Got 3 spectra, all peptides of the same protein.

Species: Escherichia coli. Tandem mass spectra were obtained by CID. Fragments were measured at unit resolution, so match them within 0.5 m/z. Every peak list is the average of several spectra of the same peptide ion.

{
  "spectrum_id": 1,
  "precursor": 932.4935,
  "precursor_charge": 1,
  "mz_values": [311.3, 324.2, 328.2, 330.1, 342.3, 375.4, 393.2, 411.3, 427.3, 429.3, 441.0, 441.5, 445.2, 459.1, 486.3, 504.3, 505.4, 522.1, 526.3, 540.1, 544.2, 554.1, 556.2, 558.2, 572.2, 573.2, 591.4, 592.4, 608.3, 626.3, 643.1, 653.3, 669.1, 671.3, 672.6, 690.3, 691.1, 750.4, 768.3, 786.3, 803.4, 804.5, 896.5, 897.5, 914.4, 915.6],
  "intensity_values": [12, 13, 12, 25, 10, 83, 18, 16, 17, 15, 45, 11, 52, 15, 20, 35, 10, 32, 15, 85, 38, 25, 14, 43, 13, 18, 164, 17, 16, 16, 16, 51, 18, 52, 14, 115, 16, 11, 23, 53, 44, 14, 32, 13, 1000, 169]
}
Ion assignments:
504.3,y4
505.4,y4 isotope
540.1,b5-H2O
558.2,b5
591.4,y5
592.4,y5 isotope
653.3,b6-H2O
671.3,b6
690.3,y6
768.3,b7-H2O
803.4,y7
804.5,y7 isotope
914.4,precursor-H2O
Candidate peptides:
  EIVSELDK 0.99

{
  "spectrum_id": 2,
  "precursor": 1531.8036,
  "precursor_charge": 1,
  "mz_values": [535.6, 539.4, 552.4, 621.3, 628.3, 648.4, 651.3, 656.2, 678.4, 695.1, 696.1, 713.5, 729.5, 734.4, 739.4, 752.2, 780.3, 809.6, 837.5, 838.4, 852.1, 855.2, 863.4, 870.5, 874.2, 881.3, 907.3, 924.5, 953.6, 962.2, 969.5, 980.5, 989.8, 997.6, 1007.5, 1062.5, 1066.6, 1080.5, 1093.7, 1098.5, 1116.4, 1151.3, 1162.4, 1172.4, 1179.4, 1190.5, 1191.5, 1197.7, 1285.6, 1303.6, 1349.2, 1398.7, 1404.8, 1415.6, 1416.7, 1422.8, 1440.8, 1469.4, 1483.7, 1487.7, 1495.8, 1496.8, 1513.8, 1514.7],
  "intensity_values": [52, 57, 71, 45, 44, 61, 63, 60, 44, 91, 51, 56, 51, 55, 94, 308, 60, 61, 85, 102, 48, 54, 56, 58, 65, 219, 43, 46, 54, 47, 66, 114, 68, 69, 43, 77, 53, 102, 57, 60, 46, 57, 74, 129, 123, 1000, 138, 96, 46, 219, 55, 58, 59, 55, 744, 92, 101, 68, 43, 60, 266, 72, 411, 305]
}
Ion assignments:
695.1,y6
696.1,y6 isotope
752.2,y7
837.5,b8
881.3,y8
980.5,y9
1080.5,b10-H2O
1172.4,y11-H2O
1179.4,b11-H2O
1190.5,y11
1191.5,y11 isotope
1197.7,b11
1303.6,y12
1416.7,y13
1513.8,precursor-H2O
Candidate peptides:
  DLLPLVEGC(cam)TVSTK 0.99

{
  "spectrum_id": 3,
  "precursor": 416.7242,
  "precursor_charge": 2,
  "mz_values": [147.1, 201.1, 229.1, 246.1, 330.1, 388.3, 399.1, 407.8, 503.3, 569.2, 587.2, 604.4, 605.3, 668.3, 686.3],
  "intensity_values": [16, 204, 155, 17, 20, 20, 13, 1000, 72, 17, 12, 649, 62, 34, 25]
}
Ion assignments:
147.1,y1
201.1,a2
229.1,b2
330.1,b3
407.8,precursor-H2O^2
503.3,y5
569.2,b6-H2O
604.4,y6
605.3,y6 isotope
668.3,b7-H2O
686.3,b7
Candidate peptides:
  DLTDAAVK 0.99

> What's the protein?
ATP-dependent protease ATPase subunit HslU (hslU, P0A6H5).

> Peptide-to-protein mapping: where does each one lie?
EIVSELDK (8-15), DLTDAAVK (102-109), DLLPLVEGCTVSTK (280-293).

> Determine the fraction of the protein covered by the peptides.
Coverage by residue: 30 of 443 (7%).